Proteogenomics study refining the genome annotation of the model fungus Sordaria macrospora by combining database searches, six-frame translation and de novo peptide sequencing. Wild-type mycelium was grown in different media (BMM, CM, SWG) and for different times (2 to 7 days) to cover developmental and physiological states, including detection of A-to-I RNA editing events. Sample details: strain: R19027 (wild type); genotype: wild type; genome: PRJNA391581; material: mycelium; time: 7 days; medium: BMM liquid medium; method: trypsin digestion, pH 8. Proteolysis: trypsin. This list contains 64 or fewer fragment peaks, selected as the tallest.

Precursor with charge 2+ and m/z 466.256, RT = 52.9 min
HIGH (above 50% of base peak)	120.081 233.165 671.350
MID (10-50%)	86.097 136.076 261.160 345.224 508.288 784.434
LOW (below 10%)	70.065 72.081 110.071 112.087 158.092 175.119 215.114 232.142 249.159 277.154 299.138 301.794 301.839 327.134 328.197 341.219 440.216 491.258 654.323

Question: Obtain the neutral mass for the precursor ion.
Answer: Multiplying (m/z − 1.00728) by 2 gives a neutral mass of 930.497 Da.

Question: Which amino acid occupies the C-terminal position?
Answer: Arginine, written R.

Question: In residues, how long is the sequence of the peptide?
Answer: 7 residues long.

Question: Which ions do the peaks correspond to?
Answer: y1 (175.119) | y2 (232.142) | y3 (345.224) | y4 (508.288) | y5 (671.350) | y6 (784.434) | b2 (261.160) | y1-NH3 (158.092) | y2-NH3 (215.114) | y3-NH3 (328.197) | y4-NH3 (491.258) | y5-NH3 (654.323) | a2 (233.165) | int. LY-CO (249.159) | int. LY (277.154) | int. YY-CO (299.138) | int. YY (327.134) | int. LYY (440.216) | immonium L/I (86.097) | immonium R-NH3 (112.087) | immonium F (120.081) | immonium Y (136.076)

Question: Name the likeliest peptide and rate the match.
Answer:
- FLYYLGR (secure)

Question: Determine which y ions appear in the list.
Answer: y1, y2, y3, y4, y5 and y6.

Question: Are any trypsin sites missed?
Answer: No, none.